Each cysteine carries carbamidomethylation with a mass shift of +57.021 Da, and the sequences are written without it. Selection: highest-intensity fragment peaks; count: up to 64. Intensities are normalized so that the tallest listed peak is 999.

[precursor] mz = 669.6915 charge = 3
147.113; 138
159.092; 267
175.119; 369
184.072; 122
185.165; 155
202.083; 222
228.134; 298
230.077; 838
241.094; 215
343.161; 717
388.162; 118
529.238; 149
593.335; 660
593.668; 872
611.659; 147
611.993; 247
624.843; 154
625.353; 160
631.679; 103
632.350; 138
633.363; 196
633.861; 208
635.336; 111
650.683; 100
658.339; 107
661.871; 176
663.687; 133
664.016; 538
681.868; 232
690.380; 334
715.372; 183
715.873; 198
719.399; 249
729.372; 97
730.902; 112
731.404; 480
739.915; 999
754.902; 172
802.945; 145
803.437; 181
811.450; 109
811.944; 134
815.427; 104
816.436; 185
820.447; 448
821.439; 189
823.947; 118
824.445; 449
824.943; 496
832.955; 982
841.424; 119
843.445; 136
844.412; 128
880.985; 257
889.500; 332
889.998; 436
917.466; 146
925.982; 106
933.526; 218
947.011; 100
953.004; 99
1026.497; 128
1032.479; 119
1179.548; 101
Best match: NDLWVNPLRYYLRER - high
Mods: none
Formula: C92H139N27O24
Calculated mass: 2006.0486 Da
Mass error: +2.0 ppm
Intensity explained: 65%
Protein: Testis-specific Y-encoded-like protein 2 (TSPYL2, Q9H2G4)
Precursor neutral mass: 2006.053 Da
Residues the ladder does not order: P7-E14
Labelled peaks:
147.113; 138 (?)
159.092; 267 (immonium W)
175.119; 369 (y1)
184.072; 122 (?)
185.165; 155 (?)
202.083; 222 (a2)
228.134; 298 (?)
230.077; 838 (b2)
241.094; 215 (?)
343.161; 717 (b3)
388.162; 118 (?)
529.238; 149 (b4)
593.335; 660 (y13^3+)
593.668; 872 (y13^3+ 13C)
611.659; 147 (?)
611.993; 247 (?)
624.843; 154 (y9-NH3^2+)
625.353; 160 (?)
631.679; 103 (y14^3+)
632.350; 138 (?)
633.363; 196 (y9^2+)
633.861; 208 (y9^2+ 13C)
635.336; 111 (?)
650.683; 100 (?)
658.339; 107 (?)
661.871; 176 (?)
663.687; 133 (parent-H2O^3+)
664.016; 538 (parent-NH3^3+)
681.868; 232 (y10-NH3^2+)
690.380; 334 (y10^2+)
715.372; 183 (?)
715.873; 198 (?)
719.399; 249 (?)
729.372; 97 (?)
730.902; 112 (?)
731.404; 480 (y11-NH3^2+)
739.915; 999 (y11^2+)
754.902; 172 (?)
802.945; 145 (?)
803.437; 181 (?)
811.450; 109 (?)
811.944; 134 (?)
815.427; 104 (?)
816.436; 185 (?)
820.447; 448 (?)
821.439; 189 (?)
823.947; 118 (y12-H2O^2+)
824.445; 449 (y12-NH3^2+)
824.943; 496 (y12-NH3^2+ 13C)
832.955; 982 (y12^2+)
841.424; 119 (?)
843.445; 136 (b13-H2O^2+)
844.412; 128 (?)
880.985; 257 (y13-NH3^2+)
889.500; 332 (y13^2+)
889.998; 436 (y13^2+ 13C)
917.466; 146 (?)
925.982; 106 (?)
933.526; 218 (?)
947.011; 100 (y14^2+)
953.004; 99 (?)
1026.497; 128 (?)
1032.479; 119 (?)
1179.548; 101 (?)

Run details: The sample originates from Homo sapiens. Digestion of the proteins employed trypsin. Fragmented by HCD.